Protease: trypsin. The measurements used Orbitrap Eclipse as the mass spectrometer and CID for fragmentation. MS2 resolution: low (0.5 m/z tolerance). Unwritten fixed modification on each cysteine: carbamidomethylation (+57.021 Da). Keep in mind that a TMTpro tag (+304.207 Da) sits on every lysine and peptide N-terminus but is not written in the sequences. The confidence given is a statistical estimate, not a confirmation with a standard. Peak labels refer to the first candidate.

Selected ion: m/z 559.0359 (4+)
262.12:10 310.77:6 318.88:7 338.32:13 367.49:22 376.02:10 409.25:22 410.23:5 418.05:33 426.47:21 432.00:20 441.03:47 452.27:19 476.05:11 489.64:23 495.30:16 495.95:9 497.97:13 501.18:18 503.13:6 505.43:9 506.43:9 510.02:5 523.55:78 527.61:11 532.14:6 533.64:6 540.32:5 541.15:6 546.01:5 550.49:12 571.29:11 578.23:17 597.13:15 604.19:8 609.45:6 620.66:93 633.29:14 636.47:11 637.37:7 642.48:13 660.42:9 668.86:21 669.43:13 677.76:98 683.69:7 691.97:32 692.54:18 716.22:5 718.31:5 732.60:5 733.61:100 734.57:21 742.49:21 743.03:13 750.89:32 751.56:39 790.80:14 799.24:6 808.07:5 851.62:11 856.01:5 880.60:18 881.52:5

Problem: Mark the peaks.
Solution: 338.32 = y2; 409.25 = y3; 523.55 = y4; 636.47 = y5; 318.88 = y5 2+; 376.02 = y6 2+; 851.62 = y7; 426.47 = y7 2+; 476.05 = y8 2+; 540.32 = y9 2+; 620.66 = y10 2+; 677.76 = y11 2+; 750.89 = y12 2+; 733.61 = b4; 880.60 = b5; 441.03 = b5 2+; 642.48 = b8 2+; 691.97 = b9 2+; 506.43 = y4-NH3; 732.60 = y6-H2O; 505.43 = b2 or y4-H2O; 410.23 = y3 isotope; 734.57 = b4 isotope; 881.52 = b5 isotope

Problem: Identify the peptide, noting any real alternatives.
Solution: SLDLFNCEVTNLNAYR, 0.99

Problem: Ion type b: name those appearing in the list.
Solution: b4, b5, b8 and b9.

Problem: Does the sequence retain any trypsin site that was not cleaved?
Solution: The peptide contains none.

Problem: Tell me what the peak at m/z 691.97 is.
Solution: m/z 691.97 is b9 2+: the first 9 residues (SLDLFNCEV), charge 2+.

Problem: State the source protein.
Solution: Acidic leucine-rich nuclear phosphoprotein 32 family member A (Anp32a, O35381), residues 117 to 132.